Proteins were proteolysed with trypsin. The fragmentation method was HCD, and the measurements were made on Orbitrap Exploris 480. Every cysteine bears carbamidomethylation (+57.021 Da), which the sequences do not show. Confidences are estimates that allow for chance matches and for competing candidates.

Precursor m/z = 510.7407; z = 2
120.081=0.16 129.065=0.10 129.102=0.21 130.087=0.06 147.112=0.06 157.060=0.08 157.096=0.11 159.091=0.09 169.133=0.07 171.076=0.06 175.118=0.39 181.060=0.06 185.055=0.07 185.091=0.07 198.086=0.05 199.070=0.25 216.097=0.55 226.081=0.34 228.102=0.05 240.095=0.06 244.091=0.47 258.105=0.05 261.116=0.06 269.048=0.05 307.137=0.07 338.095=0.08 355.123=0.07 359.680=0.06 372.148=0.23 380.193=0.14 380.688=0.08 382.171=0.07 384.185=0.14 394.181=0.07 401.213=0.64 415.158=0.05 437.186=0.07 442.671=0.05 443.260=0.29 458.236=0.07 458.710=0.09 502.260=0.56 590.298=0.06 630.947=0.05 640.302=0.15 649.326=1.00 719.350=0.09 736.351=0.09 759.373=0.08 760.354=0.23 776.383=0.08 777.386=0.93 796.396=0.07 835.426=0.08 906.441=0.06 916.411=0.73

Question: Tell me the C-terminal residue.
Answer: Arginine, symbol R.

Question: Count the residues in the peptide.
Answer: 8 residues in total.

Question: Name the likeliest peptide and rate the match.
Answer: NEQFTPER
Confidence: firm

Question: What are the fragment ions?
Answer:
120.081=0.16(immonium F) 129.065=0.10(none) 129.102=0.21(none) 130.087=0.06(none) 147.112=0.06(none) 157.060=0.08(none) 157.096=0.11(none) 159.091=0.09(none) 169.133=0.07(none) 171.076=0.06(none) 175.118=0.39(y1) 181.060=0.06(none) 185.055=0.07(none) 185.091=0.07(none) 198.086=0.05(none) 199.070=0.25(none) 216.097=0.55(a2) 226.081=0.34(b2-H2O) 228.102=0.05(none) 240.095=0.06(int EQ-H2O) 244.091=0.47(b2) 258.105=0.05(int EQ) 261.116=0.06(none) 269.048=0.05(none) 307.137=0.07(none) 338.095=0.08(none) 355.123=0.07(b3-NH3) 359.680=0.06(none) 372.148=0.23(b3) 380.193=0.14(y6-H2O²⁺) 380.688=0.08(none) 382.171=0.07(none) 384.185=0.14(y3-NH3) 394.181=0.07(none) 401.213=0.64(y3) 415.158=0.05(none) 437.186=0.07(none) 442.671=0.05(none) 443.260=0.29(none) 458.236=0.07(none) 458.710=0.09(none) 502.260=0.56(y4) 590.298=0.06(none) 630.947=0.05(none) 640.302=0.15(none) 649.326=1.00(y5) 719.350=0.09(none) 736.351=0.09(none) 759.373=0.08(y6-H2O) 760.354=0.23(y6-NH3) 776.383=0.08(none) 777.386=0.93(y6) 796.396=0.07(none) 835.426=0.08(none) 906.441=0.06(none) 916.411=0.73(none)

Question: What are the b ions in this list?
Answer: b2 and b3.

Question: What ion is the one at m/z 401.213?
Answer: m/z 401.213 is labelled y3, which refers to the last 3 residues (PER), charge 1+.

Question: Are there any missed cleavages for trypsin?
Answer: Zero.